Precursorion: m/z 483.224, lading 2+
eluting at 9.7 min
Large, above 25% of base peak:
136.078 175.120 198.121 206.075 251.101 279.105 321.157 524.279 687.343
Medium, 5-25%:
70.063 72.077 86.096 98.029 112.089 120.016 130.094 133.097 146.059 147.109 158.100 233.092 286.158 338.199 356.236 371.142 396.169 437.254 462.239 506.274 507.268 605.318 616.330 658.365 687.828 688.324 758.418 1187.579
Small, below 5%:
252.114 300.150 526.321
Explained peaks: 175.120 = y1 +R, 437.254 = y3 +VY, 524.279 = y4 +S, 687.343 = y5 +Y, 279.105 = b2 +DY, 321.157 = y2-NH3, 506.274 = y4-H2O, 507.268 = y4-NH3, 251.101 = a2, 112.089 = imm R-NH3, 136.078 = imm Y
Peptide call: DYYSVYR
ID confidence: almost certain
Modified residues: none | Monoisotopic mass: 964.4290 Da | Share of listed intensity explained: 60% | Bonds covered: 4 of 6 | From protein: Succinate dehydrogenase [ubiquinone] iron-sulfur subunit, mitochondrial (LOC551917, A0A7M7L1A5) | Protein positions: 277-283 | Residues the ladder does not order: D1-Y2, V5-Y6

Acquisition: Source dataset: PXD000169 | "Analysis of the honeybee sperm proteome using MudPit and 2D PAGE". Sample species: Apis mellifera. Recorded for this sample: material: sperm; time: adult male, 2-3 weeks after emergence; method: MudPIT, strong cation exchange then C18, Agilent QTOF. enzyme=trypsin.